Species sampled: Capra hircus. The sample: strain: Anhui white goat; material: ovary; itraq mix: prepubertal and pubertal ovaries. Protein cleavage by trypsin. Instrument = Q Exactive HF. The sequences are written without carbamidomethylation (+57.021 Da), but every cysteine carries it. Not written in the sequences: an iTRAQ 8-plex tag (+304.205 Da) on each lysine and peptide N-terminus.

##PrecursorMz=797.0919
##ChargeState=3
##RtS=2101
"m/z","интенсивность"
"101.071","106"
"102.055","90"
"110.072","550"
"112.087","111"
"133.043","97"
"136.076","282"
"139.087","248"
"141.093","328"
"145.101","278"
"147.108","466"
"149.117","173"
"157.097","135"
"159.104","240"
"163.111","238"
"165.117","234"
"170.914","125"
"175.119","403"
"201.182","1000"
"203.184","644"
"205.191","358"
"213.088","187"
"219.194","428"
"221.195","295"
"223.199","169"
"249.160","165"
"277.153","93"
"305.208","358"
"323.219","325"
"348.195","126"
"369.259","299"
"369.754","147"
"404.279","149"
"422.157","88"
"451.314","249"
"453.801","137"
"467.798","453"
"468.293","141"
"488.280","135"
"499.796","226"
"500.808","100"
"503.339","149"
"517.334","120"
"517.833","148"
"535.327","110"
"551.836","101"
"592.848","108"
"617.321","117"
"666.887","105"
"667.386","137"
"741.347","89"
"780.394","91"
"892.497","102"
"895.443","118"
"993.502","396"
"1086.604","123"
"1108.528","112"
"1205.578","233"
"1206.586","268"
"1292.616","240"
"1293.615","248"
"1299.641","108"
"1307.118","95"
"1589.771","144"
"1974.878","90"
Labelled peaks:
- 175.119: y1 +R
- 488.280: y4 +ELA
- 617.321: y5 +E
- 780.394: y6 +Y
- 993.502: y8 +VN
- 1108.528: y9 +D
- 1205.578: y10 +P
- 1292.616: y11 +S
- 369.259: b1 2+ +K
- 499.796: b3 2+ +M[Oxidation]N
- 592.848: b5 2+ +VS
- 102.055: Imm-E
- 112.087: Imm-R-NH3
- 136.076: Imm-Y
- 1206.586: y10 isotope
- 1293.615: y11 isotope
Peptide call: KM[Oxidation]NVSPDVNYEELAR [99%]
PTMs: oxidation on M2 | Elemental formula: C89[13C]14H169N27[15N]2O33S | Precursor mass error: -1.3 ppm | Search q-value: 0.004 | Observed mass: 2388.254 Da